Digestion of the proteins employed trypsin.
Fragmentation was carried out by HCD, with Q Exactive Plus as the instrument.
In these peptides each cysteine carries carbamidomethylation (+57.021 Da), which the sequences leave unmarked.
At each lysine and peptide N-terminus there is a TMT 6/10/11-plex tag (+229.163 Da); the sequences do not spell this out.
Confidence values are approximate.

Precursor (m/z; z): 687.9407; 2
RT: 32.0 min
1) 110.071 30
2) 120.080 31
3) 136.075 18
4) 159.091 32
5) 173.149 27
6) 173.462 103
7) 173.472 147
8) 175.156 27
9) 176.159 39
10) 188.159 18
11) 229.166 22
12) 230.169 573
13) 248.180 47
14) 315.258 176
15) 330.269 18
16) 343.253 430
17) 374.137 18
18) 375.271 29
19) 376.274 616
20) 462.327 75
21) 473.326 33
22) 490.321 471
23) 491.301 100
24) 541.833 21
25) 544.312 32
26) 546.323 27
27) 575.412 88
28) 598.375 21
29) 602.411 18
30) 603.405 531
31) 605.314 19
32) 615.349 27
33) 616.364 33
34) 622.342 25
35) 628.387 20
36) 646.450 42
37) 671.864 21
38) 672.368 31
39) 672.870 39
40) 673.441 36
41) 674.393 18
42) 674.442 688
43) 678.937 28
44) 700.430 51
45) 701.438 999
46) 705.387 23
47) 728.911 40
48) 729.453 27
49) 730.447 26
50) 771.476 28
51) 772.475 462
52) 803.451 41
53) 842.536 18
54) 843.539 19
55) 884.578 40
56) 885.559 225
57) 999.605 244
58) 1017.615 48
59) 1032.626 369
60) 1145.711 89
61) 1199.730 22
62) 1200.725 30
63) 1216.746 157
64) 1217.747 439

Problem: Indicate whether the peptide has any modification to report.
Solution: No, none.

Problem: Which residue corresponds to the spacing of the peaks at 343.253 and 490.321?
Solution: Subtraction gives 147.068, which matches the residue mass of phenylalanine (F) (147.068).

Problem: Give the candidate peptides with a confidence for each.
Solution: LFLAPLDK, firm, 99%

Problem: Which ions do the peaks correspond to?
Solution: 120.080 (immonium F); 230.169 (tag ion); 315.258 (a1); 343.253 (b1); 376.274 (y1); 462.327 (a2); 490.321 (b2); 491.301 (y2); 575.412 (a3); 603.405 (b3); 646.450 (a4); 674.442 (b4); 678.937 (precursor-18^2+); 701.438 (y4); 772.475 (y5); 884.578 (b6); 885.559 (y6); 999.605 (b7); 1032.626 (y7)

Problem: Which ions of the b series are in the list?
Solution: b1, b2, b3, b4, b6 and b7.

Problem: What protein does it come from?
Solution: Methyltransferase-like protein (CTHT_0004390, G0RZV9, Chaetomium thermophilum), residues 106 to 113.

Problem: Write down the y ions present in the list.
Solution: y1, y2, y4, y5, y6 and y7.